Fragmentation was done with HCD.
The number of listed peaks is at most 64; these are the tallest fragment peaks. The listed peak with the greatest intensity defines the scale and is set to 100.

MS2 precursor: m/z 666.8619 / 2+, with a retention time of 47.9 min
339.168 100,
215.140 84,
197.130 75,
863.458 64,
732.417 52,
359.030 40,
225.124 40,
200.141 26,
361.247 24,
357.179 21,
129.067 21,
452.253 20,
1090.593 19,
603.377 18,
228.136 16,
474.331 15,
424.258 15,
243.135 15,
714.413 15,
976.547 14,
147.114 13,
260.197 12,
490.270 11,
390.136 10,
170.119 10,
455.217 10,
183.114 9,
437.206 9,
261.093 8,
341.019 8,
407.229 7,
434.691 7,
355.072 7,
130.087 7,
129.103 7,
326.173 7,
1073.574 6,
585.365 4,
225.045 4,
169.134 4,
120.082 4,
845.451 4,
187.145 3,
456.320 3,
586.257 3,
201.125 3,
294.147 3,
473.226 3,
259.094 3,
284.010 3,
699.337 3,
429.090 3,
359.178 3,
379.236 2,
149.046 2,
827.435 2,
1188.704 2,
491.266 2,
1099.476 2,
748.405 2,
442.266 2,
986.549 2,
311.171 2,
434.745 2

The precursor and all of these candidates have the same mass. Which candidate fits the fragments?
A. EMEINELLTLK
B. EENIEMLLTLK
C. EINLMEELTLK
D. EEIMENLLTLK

Choose C, EINLMEELTLK. Totals of matched b and y ions: 6 for A, 6 for B, 11 for C and 5 for D.

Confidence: near certain, 99%
Marked peaks: {"339.168": "b3-H2O", "215.140": "a2", "863.458": "y7", "732.417": "y6", "225.124": "b2-H2O", "200.141": "internal IN-CO", "361.247": "y3", "357.179": "b3", "452.253": "b4-H2O", "1090.593": "y9", "603.377": "y5", "228.136": "internal IN", "474.331": "y4", "243.135": "b2", "714.413": "y6-H2O", "976.547": "y8", "147.114": "y1", "260.197": "y2", "390.136": "internal MEE", "261.093": "internal ME", "130.087": "y1-NH3", "129.103": "y1-H2O", "585.365": "y5-H2O", "845.451": "y7-H2O", "456.320": "y4-H2O", "473.226": "internal EELT", "259.094": "internal EE", "359.178": "internal NLM"}